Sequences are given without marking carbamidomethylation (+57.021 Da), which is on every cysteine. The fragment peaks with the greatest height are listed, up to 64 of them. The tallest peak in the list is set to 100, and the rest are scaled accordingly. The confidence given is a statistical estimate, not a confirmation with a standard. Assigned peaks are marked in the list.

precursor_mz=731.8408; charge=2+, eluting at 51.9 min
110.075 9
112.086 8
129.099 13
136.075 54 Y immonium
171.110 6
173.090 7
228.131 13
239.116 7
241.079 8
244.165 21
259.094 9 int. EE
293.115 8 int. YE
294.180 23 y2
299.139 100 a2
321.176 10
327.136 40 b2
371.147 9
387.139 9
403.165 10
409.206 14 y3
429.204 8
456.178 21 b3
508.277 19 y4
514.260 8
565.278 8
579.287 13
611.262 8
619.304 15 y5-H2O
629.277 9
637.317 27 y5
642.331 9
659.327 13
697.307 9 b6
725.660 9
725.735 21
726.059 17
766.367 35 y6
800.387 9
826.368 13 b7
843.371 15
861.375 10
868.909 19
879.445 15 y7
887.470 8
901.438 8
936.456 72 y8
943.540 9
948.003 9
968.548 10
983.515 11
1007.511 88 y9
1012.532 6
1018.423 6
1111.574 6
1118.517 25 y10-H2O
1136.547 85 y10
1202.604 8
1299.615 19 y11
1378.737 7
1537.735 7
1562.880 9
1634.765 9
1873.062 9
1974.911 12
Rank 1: YYEAGLEEVDFK
Confidence in the match: 99%
Precursor error: +0.5 ppm
Bond coverage: 10 of 11
Neutral mass: 1461.667 Da

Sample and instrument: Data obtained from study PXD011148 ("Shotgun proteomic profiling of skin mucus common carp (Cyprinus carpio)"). The sample material stems from Cyprinus carpio. Sample details: material: skin mucus; treatment: Ichthyophthirius multifiliis exposure by cohabitation; time: 9 days post-exposure; group: exposed 9 days. Proteins were digested with trypsin. Instrument: TripleTOF 5600.